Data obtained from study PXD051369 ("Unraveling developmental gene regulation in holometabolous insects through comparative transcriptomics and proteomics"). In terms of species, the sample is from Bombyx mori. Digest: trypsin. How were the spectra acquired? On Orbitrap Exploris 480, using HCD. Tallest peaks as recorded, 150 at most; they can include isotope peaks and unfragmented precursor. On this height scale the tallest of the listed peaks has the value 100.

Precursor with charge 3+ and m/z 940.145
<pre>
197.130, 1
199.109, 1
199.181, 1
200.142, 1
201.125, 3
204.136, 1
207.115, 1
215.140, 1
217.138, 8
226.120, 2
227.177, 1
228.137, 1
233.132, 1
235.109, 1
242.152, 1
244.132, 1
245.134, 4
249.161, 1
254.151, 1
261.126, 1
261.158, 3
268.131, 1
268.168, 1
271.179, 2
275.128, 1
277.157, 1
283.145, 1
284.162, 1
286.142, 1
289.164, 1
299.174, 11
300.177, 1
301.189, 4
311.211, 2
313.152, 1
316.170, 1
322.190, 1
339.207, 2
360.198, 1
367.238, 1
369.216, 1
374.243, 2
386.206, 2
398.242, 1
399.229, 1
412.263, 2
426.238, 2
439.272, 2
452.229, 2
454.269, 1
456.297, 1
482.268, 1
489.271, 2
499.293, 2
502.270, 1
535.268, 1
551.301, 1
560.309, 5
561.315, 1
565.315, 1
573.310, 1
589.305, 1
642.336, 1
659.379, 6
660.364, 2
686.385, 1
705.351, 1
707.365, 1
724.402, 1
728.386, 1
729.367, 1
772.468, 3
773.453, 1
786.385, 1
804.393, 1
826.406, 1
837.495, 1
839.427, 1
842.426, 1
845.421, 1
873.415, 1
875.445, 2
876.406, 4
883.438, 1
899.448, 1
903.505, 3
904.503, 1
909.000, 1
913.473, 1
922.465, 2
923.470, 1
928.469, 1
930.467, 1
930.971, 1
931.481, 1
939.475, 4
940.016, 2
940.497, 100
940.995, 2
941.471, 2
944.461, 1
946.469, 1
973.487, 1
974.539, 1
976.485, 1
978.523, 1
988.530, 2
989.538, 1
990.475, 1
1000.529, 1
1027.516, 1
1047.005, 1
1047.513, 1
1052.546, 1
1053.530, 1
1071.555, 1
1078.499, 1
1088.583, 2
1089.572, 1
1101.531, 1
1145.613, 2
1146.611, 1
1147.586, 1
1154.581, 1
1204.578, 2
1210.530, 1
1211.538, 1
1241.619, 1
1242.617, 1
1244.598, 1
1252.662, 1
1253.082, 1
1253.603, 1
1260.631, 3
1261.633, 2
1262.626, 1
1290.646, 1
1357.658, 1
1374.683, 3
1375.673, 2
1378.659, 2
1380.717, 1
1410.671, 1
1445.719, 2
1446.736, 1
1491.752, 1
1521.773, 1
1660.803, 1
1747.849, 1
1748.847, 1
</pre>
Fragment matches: y2 +NK = 261.158, y3 +L = 374.243, y4 +D = 489.271, y4(2+) = 245.134, y5 +A = 560.309, y6 +V = 659.379, y7 +I = 772.468, y8 +M = 903.505, y9 +A = 974.539, y10 +N = 1088.583, y11 +G = 1145.613, y11(2+) = 573.310, y12 +N[Deamidated] = 1260.631, y13 +N = 1374.683, y14 +A = 1445.719, y17 +GSA = 1660.803, y18 +S = 1747.849, b3 +ANI = 299.174, b4 +I = 412.263, b5 +S = 499.293, b8 +PAG = 724.402, b9 +I = 837.495, y2-NH3 = 244.132, y10-NH3 = 1071.555, y12-H2O = 1242.617, y13-NH3 = 1357.658, b5-NH3 = 482.268, a3 = 271.179, int. II-CO = 199.181, int. NI-CO = 200.142, int. IS = 201.125, int. YA-CO = 207.115, int. PAG = 226.120, int. II = 227.177, int. NI = 228.137, int. YA = 235.109, int. AGI = 242.152, int. IY-CO = 249.161, int. IY = 277.157, int. VAD = 286.142, int. SPAG = 313.152, int. AMI = 316.170, int. PAGI = 339.207, int. ISPA = 369.216, int. IVAD = 399.229, int. PAGIY = 502.270, b3 M+1 = 300.177, y5 M+1 = 561.315, y8 M+1 = 904.503, y11 M+1 = 1146.611, y12 M+1 = 1261.633, y12 M+2 = 1262.626, y18 M+1 = 1748.847
Top hit: ANIISPAGIYASGSAANN[Deamidated]GNAMIVADLNK
P(correct): 95%
Intensity explained: 30%
Bonds covered: 20 of 28
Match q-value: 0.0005
Species: Bombyx mori
Residues the ladder does not order: A1-I3, P6-G8, Y10-A11, G13-A15, N28-K29